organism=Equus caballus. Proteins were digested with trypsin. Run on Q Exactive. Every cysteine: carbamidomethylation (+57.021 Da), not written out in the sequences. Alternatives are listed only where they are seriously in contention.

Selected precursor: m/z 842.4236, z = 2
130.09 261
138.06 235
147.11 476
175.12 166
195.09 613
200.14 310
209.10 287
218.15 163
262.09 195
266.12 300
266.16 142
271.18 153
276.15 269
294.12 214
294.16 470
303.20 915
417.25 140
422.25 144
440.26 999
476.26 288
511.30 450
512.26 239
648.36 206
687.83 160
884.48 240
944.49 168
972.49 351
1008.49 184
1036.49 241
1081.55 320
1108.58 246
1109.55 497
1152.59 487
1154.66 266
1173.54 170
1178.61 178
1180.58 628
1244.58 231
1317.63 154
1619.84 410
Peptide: NM(+15.99)ASRPYSIHAHGVK (0.99)
Monoisotopic mass: 1682.8311 Da; Mass error: +0.9 ppm; Intensity explained: 59%; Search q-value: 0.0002; Taxon: Equus caballus; Neutral mass: 1682.833 Da
Fragment assignments: 440.26 (y4) | 303.20 (y3) | 1180.58 (b11-CH4SO) | 1109.55 (b10-CH4SO) | 147.11 (y1) | 294.16 (internal-HGV) | 511.30 (y5) | 972.49 (b9-CH4SO) | 266.12 (internal-AHG) | 130.09 (y1-NH3) | 1108.58 (y10) | 1036.49 (b9) | 512.26 (b5-CH4SO) | 1244.58 (b11) | 648.36 (y6) | 262.09 (b2) | 1008.49 (a9) | 1173.54 (b10) | 1317.63 (b12-CH4SO) | 422.25 (y4-H2O)